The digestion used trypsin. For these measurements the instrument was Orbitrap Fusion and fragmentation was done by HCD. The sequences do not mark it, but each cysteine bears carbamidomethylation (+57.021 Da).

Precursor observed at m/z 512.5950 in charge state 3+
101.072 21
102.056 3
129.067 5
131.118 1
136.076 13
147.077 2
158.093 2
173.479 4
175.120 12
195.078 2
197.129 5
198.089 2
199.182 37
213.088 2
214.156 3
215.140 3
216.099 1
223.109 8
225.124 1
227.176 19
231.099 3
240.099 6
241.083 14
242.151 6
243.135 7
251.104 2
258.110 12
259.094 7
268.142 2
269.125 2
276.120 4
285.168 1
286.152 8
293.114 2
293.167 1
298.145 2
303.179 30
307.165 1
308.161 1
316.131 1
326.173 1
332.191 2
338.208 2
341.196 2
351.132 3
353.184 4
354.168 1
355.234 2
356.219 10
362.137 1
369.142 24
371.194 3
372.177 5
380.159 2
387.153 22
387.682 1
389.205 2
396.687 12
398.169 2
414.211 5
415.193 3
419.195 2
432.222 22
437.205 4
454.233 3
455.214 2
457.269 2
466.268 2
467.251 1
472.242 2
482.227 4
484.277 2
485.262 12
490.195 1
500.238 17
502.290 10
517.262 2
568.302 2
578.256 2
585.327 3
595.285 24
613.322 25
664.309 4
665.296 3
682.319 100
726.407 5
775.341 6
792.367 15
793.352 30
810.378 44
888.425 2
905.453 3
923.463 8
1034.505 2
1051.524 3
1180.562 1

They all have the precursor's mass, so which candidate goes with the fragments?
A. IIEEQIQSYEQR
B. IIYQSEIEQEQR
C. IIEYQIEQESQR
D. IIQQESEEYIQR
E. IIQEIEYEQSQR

A
Matched ions (b and y): 15 for A, 4 for B, 5 for C, 4 for D and 7 for E.

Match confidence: 0.99
Ion assignments:
* 101.072 = Q immonium
* 102.056 = E immonium
* 136.076 = Y immonium
* 158.093 = y1-17
* 175.120 = y1
* 198.089 = internal QS-18
* 199.182 = a2
* 214.156 = internal QI-28
* 215.140 = internal IE-28
* 216.099 = internal QS
* 223.109 = internal SY-28
* 225.124 = internal IE-18
* 227.176 = b2
* 231.099 = internal EE-28
* 240.099 = internal EQ-18
* 241.083 = internal EE-18
* 242.151 = internal QI
* 243.135 = internal IE
* 251.104 = internal SY
* 258.110 = internal EQ
* 259.094 = internal EE
* 285.168 = y2-18
* 286.152 = y2-17
* 293.114 = internal YE
* 298.145 = y4(2+)
* 303.179 = y2
* 338.208 = b3-18
* 353.184 = internal EQI-18
* 354.168 = internal IEE-18
* 356.219 = b3
* 369.142 = internal EEQ-18
* 371.194 = internal EQI
* 372.177 = internal IEE
* 387.153 = internal EEQ
* 396.687 = y6-18(2+)
* 414.211 = y3-18
* 415.193 = y3-17
* 432.222 = y3
* 437.205 = y10(3+)
* 457.269 = a4
* 467.251 = b4-18
* 485.262 = b4
* 500.238 = internal IEEQ
* 517.262 = y8-18(2+)
* 578.256 = y4-17
* 585.327 = a5
* 595.285 = y4
* 613.322 = b5
* 664.309 = y5-18
* 665.296 = y5-17
* 682.319 = y5
* 726.407 = b6
* 792.367 = y6-18
* 793.352 = y6-17
* 810.378 = y6
* 905.453 = y7-18
* 923.463 = y7
* 1051.524 = y8
* 1180.562 = y9